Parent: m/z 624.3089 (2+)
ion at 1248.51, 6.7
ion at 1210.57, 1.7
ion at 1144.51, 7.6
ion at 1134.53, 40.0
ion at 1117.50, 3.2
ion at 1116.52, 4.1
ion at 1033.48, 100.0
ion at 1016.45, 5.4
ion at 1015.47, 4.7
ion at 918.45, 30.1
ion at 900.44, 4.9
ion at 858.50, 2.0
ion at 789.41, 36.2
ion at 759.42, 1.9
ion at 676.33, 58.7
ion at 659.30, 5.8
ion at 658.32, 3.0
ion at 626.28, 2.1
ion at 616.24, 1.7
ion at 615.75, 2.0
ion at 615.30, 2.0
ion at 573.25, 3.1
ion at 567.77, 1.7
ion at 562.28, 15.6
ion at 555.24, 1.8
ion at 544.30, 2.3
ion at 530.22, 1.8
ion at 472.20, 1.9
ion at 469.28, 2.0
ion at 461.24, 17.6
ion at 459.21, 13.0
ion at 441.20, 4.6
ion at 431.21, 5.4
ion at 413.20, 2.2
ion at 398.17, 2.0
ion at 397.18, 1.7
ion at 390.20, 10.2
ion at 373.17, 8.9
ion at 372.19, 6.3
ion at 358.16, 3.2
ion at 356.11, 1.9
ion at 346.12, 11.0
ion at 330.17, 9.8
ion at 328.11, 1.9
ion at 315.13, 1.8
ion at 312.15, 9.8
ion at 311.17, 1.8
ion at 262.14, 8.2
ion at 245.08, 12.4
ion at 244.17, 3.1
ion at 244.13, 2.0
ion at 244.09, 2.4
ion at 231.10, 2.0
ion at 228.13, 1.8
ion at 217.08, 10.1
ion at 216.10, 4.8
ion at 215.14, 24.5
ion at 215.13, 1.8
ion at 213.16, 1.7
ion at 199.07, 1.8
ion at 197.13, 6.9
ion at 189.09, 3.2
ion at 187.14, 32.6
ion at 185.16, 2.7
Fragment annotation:
| m/z | ion |
|---|---|
| 262.14 | y(2) |
| 390.20 | y(3) |
| 461.24 | y(4) |
| 562.28 | y(5) |
| 676.33 | y(6) |
| 789.41 | y(7) |
| 918.45 | y(8) |
| 1033.48 | y(9) |
| 1134.53 | y(10) |
| 567.77 | y(10)^2 |
| 215.14 | b(2) |
| 330.17 | b(3) |
| 459.21 | b(4) |
| 244.13 | y(2)-18 |
| 372.19 | y(3)-18 |
| 373.17 | y(3)-17 |
| 658.32 | y(6)-18 |
| 659.30 | y(6)-17 |
| 900.44 | y(8)-18 |
| 1015.47 | y(9)-18 |
| 1016.45 | y(9)-17 |
| 1116.52 | y(10)-18 |
| 1117.50 | y(10)-17 |
| 197.13 | b(2)-18 |
| 312.15 | b(3)-18 |
| 441.20 | b(4)-18 |
| 187.14 | a(2) |
| 431.21 | a(4) |
| 615.30 | parent-18^2 |
| 189.09 | int(TD-28) |
| 199.07 | int(TD-18) |
| 216.10 | int(NT) |
| 217.08 | int(TD) |
| 228.13 | int(IN) |
| 244.09 | int(QD) |
| 245.08 | int(DE) |
| 315.13 | int(AQD) |
| 328.11 | int(TDE-18) |
| 346.12 | int(TDE) |
| 358.16 | int(DEI) |
Top hit: LTDEINTAQDK
Certainty: 99%
Monoisotopic mass: 1246.6041 Da
Precursor error: -0.7 ppm
Share of listed intensity explained: 90%
Backbone bonds with an ion: 9 of 10
Precursor neutral mass: 1246.603 Da

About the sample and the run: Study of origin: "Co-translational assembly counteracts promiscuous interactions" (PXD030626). The sample comes from Saccharomyces cerevisiae. Sample details: material: affinity pull-down eluate. Cleaved with trypsin. Spectrometer: Orbitrap Fusion Lumos. Charge deconvolution was applied to those fragments whose charge was readable.